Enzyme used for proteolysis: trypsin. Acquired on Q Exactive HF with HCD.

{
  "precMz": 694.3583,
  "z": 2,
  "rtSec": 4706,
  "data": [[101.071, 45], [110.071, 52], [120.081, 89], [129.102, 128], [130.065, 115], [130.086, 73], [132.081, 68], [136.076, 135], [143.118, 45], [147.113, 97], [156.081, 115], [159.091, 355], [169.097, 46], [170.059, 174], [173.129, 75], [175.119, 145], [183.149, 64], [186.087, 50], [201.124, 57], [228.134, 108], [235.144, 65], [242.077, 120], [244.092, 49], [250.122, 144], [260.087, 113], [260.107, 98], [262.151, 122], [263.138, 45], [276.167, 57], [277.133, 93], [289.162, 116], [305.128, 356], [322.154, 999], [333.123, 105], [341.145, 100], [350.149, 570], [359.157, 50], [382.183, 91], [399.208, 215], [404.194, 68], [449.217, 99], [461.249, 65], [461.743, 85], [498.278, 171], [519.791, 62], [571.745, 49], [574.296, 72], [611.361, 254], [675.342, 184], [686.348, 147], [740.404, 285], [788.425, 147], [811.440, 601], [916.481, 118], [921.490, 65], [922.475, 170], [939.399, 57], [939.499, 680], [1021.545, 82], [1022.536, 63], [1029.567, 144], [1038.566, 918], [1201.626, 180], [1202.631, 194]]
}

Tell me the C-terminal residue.
The residue is arginine (R).

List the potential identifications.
{"WYVQAELVHSR": 0.99}

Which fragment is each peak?
* 101.071 = imm. Q
* 110.071 = imm. H
* 136.076 = imm. Y
* 159.091 = imm. W
* 175.119 = y(1)
* 228.134 = internal-VQ
* 235.144 = internal-YV-CO
* 262.151 = y(2)
* 263.138 = internal-YV
* 322.154 = a(2)
* 350.149 = b(2)
* 382.183 = y(3)-NH3
* 399.208 = y(3)
* 449.217 = b(3)
* 461.249 = y(8)-H2O(2+)
* 461.743 = y(8)-NH3(2+)
* 498.278 = y(4)
* 519.791 = y(9)(2+)
* 611.361 = y(5)
* 740.404 = y(6)
* 811.440 = y(7)
* 921.490 = y(8)-H2O
* 922.475 = y(8)-NH3
* 939.499 = y(8)
* 1021.545 = y(9)-NH3
* 1038.566 = y(9)
* 1201.626 = y(10)
* 1202.631 = y(10) isotope

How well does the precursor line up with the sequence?
The calculated m/z is 694.3595, so the error is -1.7 ppm.

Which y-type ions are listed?
y1, y2, y3, y4, y5, y6, y7, y8, y9 and y10.

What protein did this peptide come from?
Photosystem I chlorophyll a/b-binding protein 5, chloroplastic (LHCA5, Q9C639, Arabidopsis thaliana), residues 83 to 93; number of other genes with the same peptide: 1.

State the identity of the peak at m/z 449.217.
The peak at m/z 449.217 is b(3): the first 3 residues (WYV), charge 1+.